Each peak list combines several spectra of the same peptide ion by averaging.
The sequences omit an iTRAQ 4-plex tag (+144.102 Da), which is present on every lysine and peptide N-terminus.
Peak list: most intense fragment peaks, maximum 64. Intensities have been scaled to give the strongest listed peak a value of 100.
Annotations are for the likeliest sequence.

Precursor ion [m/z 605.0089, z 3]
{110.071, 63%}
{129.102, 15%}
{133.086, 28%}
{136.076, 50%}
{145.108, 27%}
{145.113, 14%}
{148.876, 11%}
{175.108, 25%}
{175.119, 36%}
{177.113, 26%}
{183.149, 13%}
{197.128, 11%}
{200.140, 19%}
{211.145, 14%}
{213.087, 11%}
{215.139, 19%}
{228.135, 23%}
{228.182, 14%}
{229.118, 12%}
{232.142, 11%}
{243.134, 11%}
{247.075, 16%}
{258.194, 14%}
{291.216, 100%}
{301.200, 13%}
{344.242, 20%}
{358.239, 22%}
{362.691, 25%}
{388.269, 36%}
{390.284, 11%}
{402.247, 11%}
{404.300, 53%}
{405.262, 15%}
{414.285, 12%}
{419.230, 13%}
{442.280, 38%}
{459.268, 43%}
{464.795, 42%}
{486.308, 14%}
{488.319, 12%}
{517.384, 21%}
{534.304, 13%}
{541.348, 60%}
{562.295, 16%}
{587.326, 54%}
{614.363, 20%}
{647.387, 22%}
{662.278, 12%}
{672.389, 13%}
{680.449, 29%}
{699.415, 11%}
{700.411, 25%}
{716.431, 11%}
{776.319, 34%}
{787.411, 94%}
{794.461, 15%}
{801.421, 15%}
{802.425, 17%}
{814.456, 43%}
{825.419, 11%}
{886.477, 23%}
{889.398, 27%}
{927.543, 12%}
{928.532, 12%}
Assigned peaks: 175.119 is y1+; 402.247 is y3+; 459.268 is y4+; 587.326 is y5+; 700.411 is y6+; 814.456 is y7+; 927.543 is y8+; 232.142 is b1+; 442.280 is b3+; 541.348 is b4+; 672.389 is b5+; 787.411 is b6+; 886.477 is b7+; 301.200 is a2+; 414.285 is a3+; 145.108 is cleaved tag; 928.532 is y8+ isotope
Shortlist:
1. SPLVMDVLNIQGVQR 99%
Modifications: only the fixed ones
Elemental formula: C76[13C]3H137N22[15N]O23S
Calculated mass: 1812.0049 Da
Explained intensity: 34%
Bonds covered: 12 of 14

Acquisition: Sample species: Plasmodium falciparum. Method used for fragmentation: HCD.